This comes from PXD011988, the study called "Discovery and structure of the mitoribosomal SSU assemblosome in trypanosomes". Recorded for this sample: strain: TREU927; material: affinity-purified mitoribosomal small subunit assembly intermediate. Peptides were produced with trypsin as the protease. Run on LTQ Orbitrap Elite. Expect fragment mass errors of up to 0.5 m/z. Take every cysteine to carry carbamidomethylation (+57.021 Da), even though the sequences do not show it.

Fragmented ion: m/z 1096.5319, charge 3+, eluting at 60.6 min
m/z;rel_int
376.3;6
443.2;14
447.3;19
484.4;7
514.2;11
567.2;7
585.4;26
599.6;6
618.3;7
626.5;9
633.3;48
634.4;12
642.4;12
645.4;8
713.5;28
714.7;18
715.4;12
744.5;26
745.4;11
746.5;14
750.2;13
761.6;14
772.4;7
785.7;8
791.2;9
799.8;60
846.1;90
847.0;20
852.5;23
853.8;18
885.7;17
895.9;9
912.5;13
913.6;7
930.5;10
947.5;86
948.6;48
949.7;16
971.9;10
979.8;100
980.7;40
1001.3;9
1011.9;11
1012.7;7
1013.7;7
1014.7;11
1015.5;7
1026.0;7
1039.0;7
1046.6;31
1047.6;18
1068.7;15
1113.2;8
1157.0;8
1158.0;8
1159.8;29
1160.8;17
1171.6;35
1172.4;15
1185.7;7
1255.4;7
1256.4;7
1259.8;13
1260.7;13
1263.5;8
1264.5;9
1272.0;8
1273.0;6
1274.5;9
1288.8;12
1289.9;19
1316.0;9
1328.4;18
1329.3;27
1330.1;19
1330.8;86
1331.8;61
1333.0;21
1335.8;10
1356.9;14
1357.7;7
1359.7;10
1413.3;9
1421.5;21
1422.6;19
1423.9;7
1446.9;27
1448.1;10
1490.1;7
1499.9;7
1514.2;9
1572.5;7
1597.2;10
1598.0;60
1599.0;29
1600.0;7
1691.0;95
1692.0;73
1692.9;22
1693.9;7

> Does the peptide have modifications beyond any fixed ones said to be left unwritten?
No reportable modification.

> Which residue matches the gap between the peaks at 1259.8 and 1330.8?
With a residue mass of 71.0, alanine (A) matches the gap of 71.0.

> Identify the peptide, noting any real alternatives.
FDGGQLKPESEAAPAVPFSAELVWQGEANDK (0.99)

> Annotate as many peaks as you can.
y3 +NDK (376.3) | y4 +A (447.3) | y6 +GE (633.3) | y7 +Q (761.6) | y8 +W (947.5) | y9 +V (1046.6) | y10 +L (1159.8) | y11 +E (1288.8) | y12 +A (1359.7) | y13 +S (1446.9) | y15 +PF (1691.0) | y15^2+ (846.1) | y18^2+ +PAV (979.8) | y24^2+ (1272.0) | y25^2+ +K (1335.8) | b6 (618.3) | b7 +K (746.5) | b12 (1259.8) | b13 +A (1330.8) | b15^2+ +PA (750.2) | b16 +V (1598.0) | b16^2+ (799.8) | b24^2+ (1264.5) | b25^2+ +Q (1328.4) | b26^2+ +G (1356.9) | b27^2+ +E (1421.5) | b29^2+ +AN (1514.2) | y7-NH3 (744.5) | y8-NH3 (930.5) | b24-H2O^2+ (1255.4) | b23^2+ or b11-NH3 (1171.6) | y6 isotope (634.4) | y7-NH3 isotope (745.4) | y8 isotope (948.6) | y9 isotope (1047.6) | y10 isotope (1160.8) | b13 isotope (1331.8) | y13 isotope (1448.1) | b16 isotope (1599.0) | y15 isotope (1692.0)